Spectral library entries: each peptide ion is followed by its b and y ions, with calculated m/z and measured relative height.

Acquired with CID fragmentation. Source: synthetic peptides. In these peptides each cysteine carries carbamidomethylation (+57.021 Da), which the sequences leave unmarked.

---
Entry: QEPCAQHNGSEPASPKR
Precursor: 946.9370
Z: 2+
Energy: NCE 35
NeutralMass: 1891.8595
peaks:
- [487.299, 909, "y4"]
- [655.389, 3181, "y6"]
- [818.386, 10000, "y15++"]
- [851.346, 1818, "b7"]
- [882.908, 909, "y16++"]
- [928.485, 1818, "y9"]
- [1042.528, 1364, "y10"]
- [1179.587, 909, "y11"]

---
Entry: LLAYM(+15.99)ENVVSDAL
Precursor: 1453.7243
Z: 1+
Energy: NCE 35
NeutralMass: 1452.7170
peaks:
- [608.311, 400, "b5"]
- [717.378, 200, "y7"]
- [737.354, 500, "b6"]
- [846.420, 400, "y8"]
- [851.397, 900, "b7"]
- [950.465, 5400, "b8"]
- [993.456, 600, "y9"]
- [1049.534, 10000, "b9"]
- [1136.566, 1801, "b10"]
- [1156.519, 1500, "y10"]
- [1227.556, 1000, "y11"]
- [1251.593, 6802, "b11"]
- [1322.630, 8398, "b12"]
- [1340.640, 400, "y12"]

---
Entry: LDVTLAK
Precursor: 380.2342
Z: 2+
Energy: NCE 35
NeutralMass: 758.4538
peaks:
- [147.113, 200, "y1"]
- [218.150, 400, "y2"]
- [229.118, 4099, "b2"]
- [323.692, 200, "y6++"]
- [328.187, 600, "b3"]
- [331.234, 600, "y3"]
- [429.234, 300, "b4"]
- [432.282, 2200, "y4"]
- [531.350, 10000, "y5"]
- [542.318, 200, "b5"]
- [613.356, 200, "b6"]
- [646.377, 3101, "y6"]

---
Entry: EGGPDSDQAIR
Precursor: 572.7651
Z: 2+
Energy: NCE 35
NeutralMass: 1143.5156
peaks:
- [175.119, 4531, "y1"]
- [187.071, 156, "b2"]
- [244.093, 156, "b3"]
- [288.203, 5156, "y2"]
- [341.146, 156, "b4"]
- [359.240, 6094, "y3"]
- [402.696, 156, "y7++"]
- [451.222, 10000, "y8++"]
- [456.173, 1250, "b5"]
- [479.733, 10000, "y9++"]
- [487.299, 5312, "y4"]
- [508.244, 1406, "y10++"]
- [543.205, 1094, "b6"]
- [602.326, 7344, "y5"]
- [658.231, 781, "b7"]
- [689.358, 8594, "y6"]
- [786.290, 469, "b8"]
- [804.385, 1562, "y7"]
- [857.327, 469, "b9"]
- [901.437, 1406, "y8"]
- [958.459, 469, "y9"]
- [970.411, 1875, "b10"]

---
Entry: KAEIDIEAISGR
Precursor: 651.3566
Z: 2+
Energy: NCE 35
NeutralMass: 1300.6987
peaks:
- [200.139, 600, "b2"]
- [232.140, 200, "y2"]
- [319.172, 1600, "y3"]
- [329.182, 600, "b3"]
- [432.257, 1400, "y4"]
- [442.266, 1500, "b4"]
- [503.294, 3899, "y5"]
- [557.293, 3101, "b5"]
- [587.309, 100, "y11++"]
- [632.336, 5601, "y6"]
- [670.377, 1100, "b6"]
- [745.420, 7202, "y7"]
- [799.420, 1200, "b7"]
- [860.447, 10000, "y8"]
- [870.457, 800, "b8"]
- [973.531, 5298, "y9"]
- [983.541, 1300, "b9"]
- [1070.573, 300, "b10"]
- [1102.574, 5898, "y10"]
- [1127.594, 200, "b11"]
- [1173.611, 7500, "y11"]

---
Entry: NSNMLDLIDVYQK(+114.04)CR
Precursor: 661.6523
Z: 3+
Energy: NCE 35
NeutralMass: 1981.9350
peaks:
- [202.082, 1300, "b2"]
- [289.147, 200, "y3++"]
- [316.125, 1300, "b3"]
- [335.150, 1700, "y2"]
- [353.177, 500, "y4++"]
- [434.708, 2100, "y5++"]
- [447.166, 1700, "b4"]
- [484.243, 2000, "y6++"]
- [541.756, 2600, "y7++"]
- [560.250, 1000, "b5"]
- [577.287, 2700, "y3"]
- [598.298, 3201, "y8++"]
- [654.840, 100, "y9++"]
- [675.277, 400, "b6"]
- [705.346, 2800, "y4"]
- [712.354, 6201, "y10++"]
- [768.896, 9502, "y11++"]
- [788.361, 500, "b7"]
- [824.904, 700, "b13++"]
- [834.416, 6699, "y12++"]
- [868.409, 3899, "y5"]
- [891.437, 10000, "y13++"]
- [901.445, 500, "b8"]
- [904.919, 300, "b14++"]
- [934.953, 1200, "y14++"]
- [967.478, 600, "y6"]
- [1016.472, 400, "b9"]
- [1082.505, 1500, "y7"]
- [1115.540, 400, "b10"]
- [1195.589, 300, "y8"]

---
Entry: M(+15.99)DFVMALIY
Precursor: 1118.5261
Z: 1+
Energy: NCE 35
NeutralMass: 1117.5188
peaks:
- [509.206, 300, "b4"]
- [610.327, 200, "y5"]
- [640.247, 200, "b5"]
- [709.395, 200, "y6"]
- [711.284, 800, "b6"]
- [824.368, 4299, "b7"]
- [937.452, 10000, "b8"]

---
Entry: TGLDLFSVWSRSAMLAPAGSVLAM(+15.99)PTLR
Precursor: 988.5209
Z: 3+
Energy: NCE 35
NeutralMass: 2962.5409
peaks:
- [486.303, 4800, "y4"]
- [500.271, 100, "b5"]
- [614.840, 3301, "y12++"]
- [633.339, 3899, "y5"]
- [647.340, 100, "b6"]
- [650.358, 900, "y13++"]
- [675.346, 200, "b12++"]
- [704.376, 4900, "y6"]
- [706.900, 400, "y14++"]
- [710.865, 500, "b13++"]
- [734.372, 100, "b7"]
- [772.420, 100, "y15++"]
- [776.385, 1801, "b14++"]
- [817.460, 6299, "y7"]
- [833.440, 3401, "b8"]
- [851.455, 300, "y17++"]
- [868.445, 7300, "b16++"]
- [916.528, 1400, "y8"]
- [929.505, 200, "y18++"]
- [952.490, 1000, "b18++"]
- [973.022, 200, "y19++"]
- [1003.560, 700, "y9"]
- [1019.520, 200, "b9"]
- [1024.517, 300, "b20++"]
- [1060.582, 1400, "y10"]
- [1066.061, 1300, "y20++"]
- [1074.051, 2300, "b21++"]
- [1115.595, 300, "y21++"]
- [1130.593, 5200, "b22++"]
- [1131.619, 2900, "y11"]
- [1159.111, 200, "y22++"]
- [1166.112, 5200, "b23++"]
- [1228.672, 9502, "y12"]
- [1232.646, 300, "y23++"]
- [1239.630, 10000, "b24++"]
- [1262.653, 100, "b11"]
- [1288.156, 400, "b25++"]
- [1299.709, 900, "y13"]
- [1338.680, 200, "b26++"]
- [1349.685, 300, "b12"]
- [1395.222, 300, "b27++"]
- [1420.722, 400, "b13"]
- [1551.762, 500, "b14"]
- [1664.846, 1500, "b15"]
- [1735.884, 2800, "b16"]

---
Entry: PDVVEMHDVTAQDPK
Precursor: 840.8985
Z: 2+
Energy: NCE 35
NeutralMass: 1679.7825
peaks:
- [244.166, 1899, "y2"]
- [312.155, 1000, "b3"]
- [359.193, 400, "y3"]
- [379.706, 300, "y7++"]
- [411.224, 400, "b4"]
- [437.219, 200, "y8++"]
- [462.200, 100, "b8++"]
- [487.251, 300, "y4"]
- [505.749, 200, "y9++"]
- [511.734, 400, "b9++"]
- [540.266, 600, "b5"]
- [558.288, 700, "y5"]
- [562.258, 300, "b10++"]
- [571.269, 300, "y10++"]
- [597.777, 500, "b11++"]
- [635.790, 200, "y11++"]
- [659.336, 2100, "y6"]
- [661.806, 1899, "b12++"]
- [671.307, 1100, "b6"]
- [685.324, 1200, "y12++"]
- [719.319, 1100, "b13++"]
- [734.859, 5000, "y13++"]
- [758.404, 1500, "y7"]
- [767.846, 1300, "b14++"]
- [792.372, 900, "y14++"]
- [808.366, 2600, "b7"]
- [873.431, 1300, "y8"]
- [923.393, 1100, "b8"]
- [1010.490, 2800, "y9"]
- [1022.461, 2700, "b9"]
- [1123.509, 800, "b10"]
- [1141.531, 2000, "y10"]
- [1194.546, 600, "b11"]
- [1270.573, 1100, "y11"]
- [1322.604, 800, "b12"]
- [1369.642, 100, "y12"]
- [1437.631, 10000, "b13"]